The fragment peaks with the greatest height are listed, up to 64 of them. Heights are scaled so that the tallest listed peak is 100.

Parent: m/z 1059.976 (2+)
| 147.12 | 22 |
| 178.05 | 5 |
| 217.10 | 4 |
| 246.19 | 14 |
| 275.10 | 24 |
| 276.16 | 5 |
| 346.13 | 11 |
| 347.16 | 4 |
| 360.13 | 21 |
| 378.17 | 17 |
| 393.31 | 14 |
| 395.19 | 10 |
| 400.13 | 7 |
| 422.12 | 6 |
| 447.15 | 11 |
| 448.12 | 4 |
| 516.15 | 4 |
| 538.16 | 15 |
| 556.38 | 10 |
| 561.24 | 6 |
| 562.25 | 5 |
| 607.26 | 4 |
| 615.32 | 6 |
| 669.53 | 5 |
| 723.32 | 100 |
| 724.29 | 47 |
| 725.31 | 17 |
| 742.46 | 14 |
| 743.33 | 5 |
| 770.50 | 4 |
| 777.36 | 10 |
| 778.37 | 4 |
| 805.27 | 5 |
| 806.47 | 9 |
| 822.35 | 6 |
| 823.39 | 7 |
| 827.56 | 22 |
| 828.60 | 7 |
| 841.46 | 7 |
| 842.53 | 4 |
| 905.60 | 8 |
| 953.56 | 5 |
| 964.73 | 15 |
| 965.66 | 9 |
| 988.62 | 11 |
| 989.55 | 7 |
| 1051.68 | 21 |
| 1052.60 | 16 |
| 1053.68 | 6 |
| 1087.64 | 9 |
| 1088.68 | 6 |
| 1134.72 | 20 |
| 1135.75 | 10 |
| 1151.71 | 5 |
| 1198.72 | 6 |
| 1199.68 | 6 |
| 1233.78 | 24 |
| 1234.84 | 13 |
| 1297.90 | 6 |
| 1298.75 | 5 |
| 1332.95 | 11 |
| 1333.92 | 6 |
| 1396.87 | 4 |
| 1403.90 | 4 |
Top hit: C(pyrocam)SFC(cam)NAVVM(ox)SHGTLYFVK 90%
Modifications: cyclised carbamidomethylation on C1, carbamidomethylation on C4 and oxidation on M9; Monoisotopic mass: 2117.9373 Da; Intensity explained: 48%; Bonds covered: 14 of 17; Precursor neutral mass: 2117.937 Da; Order taken from the database: S2-F3, N5-A6, M9-S10
Peak assignments: 147.12 is y1, 246.19 is y2, 393.31 is y3, 556.38 is y4, 669.53 is y5, 770.50 is y6, 827.56 is y7, 964.73 is y8, 1198.72 is y10, 1396.87 is y12, 988.62 is y17^2+, 378.17 is b3, 538.16 is b4, 723.32 is b6, 822.35 is b7, 360.13 is b3-H2O, 805.27 is b7-NH3, 724.29 is b6 iso1, 828.60 is y7 iso1, 965.66 is y8 iso1

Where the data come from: The enzyme used for digestion was trypsin. Fragmentation method: HCD. Fragments were measured at unit resolution, so match them within 0.5 m/z.